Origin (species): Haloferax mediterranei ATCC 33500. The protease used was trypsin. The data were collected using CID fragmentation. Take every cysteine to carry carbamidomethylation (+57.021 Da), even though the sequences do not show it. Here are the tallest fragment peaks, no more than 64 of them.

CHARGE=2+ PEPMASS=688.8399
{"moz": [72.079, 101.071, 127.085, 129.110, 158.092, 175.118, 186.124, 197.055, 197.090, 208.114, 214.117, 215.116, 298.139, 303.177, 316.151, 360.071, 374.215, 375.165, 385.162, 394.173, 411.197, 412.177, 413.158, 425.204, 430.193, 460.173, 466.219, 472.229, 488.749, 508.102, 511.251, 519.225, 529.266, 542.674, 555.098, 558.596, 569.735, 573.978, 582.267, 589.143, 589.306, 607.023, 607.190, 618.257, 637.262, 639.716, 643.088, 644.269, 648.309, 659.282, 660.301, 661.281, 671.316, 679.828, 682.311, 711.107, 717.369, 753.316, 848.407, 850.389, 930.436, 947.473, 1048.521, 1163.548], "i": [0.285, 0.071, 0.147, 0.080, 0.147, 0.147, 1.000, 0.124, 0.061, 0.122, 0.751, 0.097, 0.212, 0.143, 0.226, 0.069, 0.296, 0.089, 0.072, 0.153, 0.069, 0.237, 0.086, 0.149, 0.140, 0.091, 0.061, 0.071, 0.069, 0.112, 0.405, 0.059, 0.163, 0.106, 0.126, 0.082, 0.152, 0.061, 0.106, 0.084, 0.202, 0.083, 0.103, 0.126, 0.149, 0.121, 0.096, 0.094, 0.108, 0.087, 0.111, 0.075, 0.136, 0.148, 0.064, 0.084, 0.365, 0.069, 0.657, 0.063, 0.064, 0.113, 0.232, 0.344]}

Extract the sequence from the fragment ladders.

The neutral mass is 1375.665 Da for the 2+ precursor at m/z 688.8399.

y series, C-terminal end first, starting from the mass of water plus a proton (19.018):
y1 175.118: +156.100 = R
y2 303.177: +128.059 = Q
y3 374.215: +71.038 = A
y5 589.306: +215.091 = a gap that fits N + T, or Q + S (order open)
y6 717.369: +128.063 = Q
y7 848.407: +131.038 = M
y8 947.473: +99.066 = V
y9 1048.521: +101.048 = T
y10 1163.548: +115.027 = D
Last y ion to whole peptide (MH+): 213.12 = a gap that fits G + R, or N + V (order open)

b ladder, starting at 1.007 for a proton, read from the N-terminus:
b2 214.117: +213.110 = a gap that fits G + R, or N + V (order open)
b4 430.193: +216.076 = a gap that fits D + T, or E + S (order open)
b5 529.266: +99.073 = V
b6 660.301: +131.035 = M

These steps get as far as (213.110 Da)DTVMQ(215.091 Da)AQR, leaving the gaps open.

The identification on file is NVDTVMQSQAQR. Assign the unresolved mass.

213.110: NV, 213.111 by calculation
215.091: SQ, 215.091 by calculation
Peptide mass: 1375.651 Da (calculated).

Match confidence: 0.90
Assignments:
V immonium: 72.079
Q immonium: 101.071
y1-NH3: 158.092
y1: 175.118
a2: 186.124
b2-NH3: 197.090
b2: 214.117
int VDT-H2O: 298.139
y2: 303.177
int VDT: 316.151
y3: 374.215
b4-H2O: 412.177
b4: 430.193
b5-H2O: 511.251
b5: 529.266
y5: 589.306
b6: 660.301
precursor-H2O 2+: 679.828
y6: 717.369
y7: 848.407
y8-NH3: 930.436
y8: 947.473
y9: 1048.521
y10: 1163.548